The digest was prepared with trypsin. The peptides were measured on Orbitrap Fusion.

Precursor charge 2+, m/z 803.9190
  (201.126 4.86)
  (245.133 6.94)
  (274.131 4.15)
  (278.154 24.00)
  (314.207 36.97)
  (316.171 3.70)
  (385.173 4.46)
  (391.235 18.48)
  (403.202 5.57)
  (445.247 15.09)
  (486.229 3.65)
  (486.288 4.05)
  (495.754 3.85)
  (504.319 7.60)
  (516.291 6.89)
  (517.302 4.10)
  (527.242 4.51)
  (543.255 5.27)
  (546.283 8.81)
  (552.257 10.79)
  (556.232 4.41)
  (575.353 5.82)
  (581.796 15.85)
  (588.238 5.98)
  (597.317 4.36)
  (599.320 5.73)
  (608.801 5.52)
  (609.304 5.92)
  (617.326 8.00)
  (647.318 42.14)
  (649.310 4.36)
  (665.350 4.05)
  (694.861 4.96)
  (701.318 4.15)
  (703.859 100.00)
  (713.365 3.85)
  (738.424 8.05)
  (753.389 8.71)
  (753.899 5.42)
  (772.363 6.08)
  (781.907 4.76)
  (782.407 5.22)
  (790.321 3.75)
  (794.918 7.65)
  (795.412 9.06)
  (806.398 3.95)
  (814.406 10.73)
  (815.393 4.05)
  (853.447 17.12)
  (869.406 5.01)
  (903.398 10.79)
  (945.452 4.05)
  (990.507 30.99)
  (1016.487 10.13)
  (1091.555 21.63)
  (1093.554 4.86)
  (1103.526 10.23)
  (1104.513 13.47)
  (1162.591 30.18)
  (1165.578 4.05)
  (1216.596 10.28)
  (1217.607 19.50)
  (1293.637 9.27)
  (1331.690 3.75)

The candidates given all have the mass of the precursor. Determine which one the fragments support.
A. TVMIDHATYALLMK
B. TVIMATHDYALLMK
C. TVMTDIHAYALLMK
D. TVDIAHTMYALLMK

B, that is, TVIMATHDYALLMK. The counts of b and y ions that match are 17 for A, 27 for B, 14 for C and 14 for D.

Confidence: 0.99
What each peak is:
y(2): 278.154
y(3): 391.235
y(4): 504.319
y(5): 575.353
y(6): 738.424
y(7): 853.447
y(8): 990.507
y(8) 2+: 495.754
y(9): 1091.555
y(9) 2+: 546.283
y(10): 1162.591
y(10) 2+: 581.796
y(11): 1293.637
y(11) 2+: 647.318
y(12) 2+: 703.859
y(13) 2+: 753.389
b(2): 201.126
b(3): 314.207
b(4): 445.247
b(5): 516.291
b(6): 617.326
b(8): 869.406
b(10): 1103.526
b(10) 2+: 552.257
b(11): 1216.596
b(11) 2+: 608.801
b(12) 2+: 665.350
y(12)-H2O 2+: 694.861
b(6)-H2O: 599.320
b(10)-H2O 2+: 543.255
precursor-H2O 2+: 794.918
precursor-NH3 2+: 795.412
internal IM: 245.133
internal IMA: 316.171
b(11) 2+ isotope: 609.304